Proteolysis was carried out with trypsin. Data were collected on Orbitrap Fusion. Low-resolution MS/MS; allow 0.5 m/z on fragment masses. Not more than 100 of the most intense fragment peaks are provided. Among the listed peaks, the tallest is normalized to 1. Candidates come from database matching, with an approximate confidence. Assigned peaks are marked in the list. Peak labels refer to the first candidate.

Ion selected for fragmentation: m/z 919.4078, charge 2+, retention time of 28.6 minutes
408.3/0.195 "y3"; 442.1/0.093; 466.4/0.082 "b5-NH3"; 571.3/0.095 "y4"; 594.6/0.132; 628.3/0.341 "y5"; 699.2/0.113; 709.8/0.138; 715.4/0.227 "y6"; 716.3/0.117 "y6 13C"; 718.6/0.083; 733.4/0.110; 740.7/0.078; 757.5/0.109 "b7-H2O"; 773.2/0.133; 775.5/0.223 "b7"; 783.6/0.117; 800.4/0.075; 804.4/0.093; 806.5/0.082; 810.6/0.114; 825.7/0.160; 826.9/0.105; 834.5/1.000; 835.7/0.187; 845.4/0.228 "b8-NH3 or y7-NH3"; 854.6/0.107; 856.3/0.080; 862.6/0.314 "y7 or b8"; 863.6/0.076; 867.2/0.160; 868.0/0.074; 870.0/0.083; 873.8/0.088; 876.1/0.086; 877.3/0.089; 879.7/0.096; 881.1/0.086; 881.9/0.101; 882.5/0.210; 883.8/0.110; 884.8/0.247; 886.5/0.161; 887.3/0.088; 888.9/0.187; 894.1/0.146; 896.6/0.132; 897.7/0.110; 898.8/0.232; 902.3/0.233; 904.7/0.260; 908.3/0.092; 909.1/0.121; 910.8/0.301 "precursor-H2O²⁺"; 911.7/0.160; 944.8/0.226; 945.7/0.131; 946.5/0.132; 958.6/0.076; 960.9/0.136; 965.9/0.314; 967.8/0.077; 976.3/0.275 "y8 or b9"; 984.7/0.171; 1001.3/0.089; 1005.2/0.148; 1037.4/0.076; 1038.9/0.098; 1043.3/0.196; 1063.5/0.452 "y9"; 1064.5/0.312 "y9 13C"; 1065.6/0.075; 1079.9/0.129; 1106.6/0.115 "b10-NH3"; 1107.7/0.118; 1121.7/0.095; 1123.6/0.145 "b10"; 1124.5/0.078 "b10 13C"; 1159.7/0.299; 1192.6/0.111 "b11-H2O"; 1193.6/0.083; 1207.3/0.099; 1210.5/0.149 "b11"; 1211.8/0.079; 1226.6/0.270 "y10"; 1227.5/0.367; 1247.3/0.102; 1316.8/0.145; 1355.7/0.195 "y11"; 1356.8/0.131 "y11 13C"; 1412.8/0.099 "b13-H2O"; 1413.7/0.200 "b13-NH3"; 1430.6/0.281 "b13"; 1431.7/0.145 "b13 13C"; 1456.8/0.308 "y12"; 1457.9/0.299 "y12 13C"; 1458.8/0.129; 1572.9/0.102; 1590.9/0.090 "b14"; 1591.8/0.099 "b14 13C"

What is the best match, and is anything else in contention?
GNPITEYSNFSGYC(cam)TK
Est. probability: 0.99
Not ruled out: nothing close

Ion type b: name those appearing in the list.
b7, b10, b11, b13 and b14.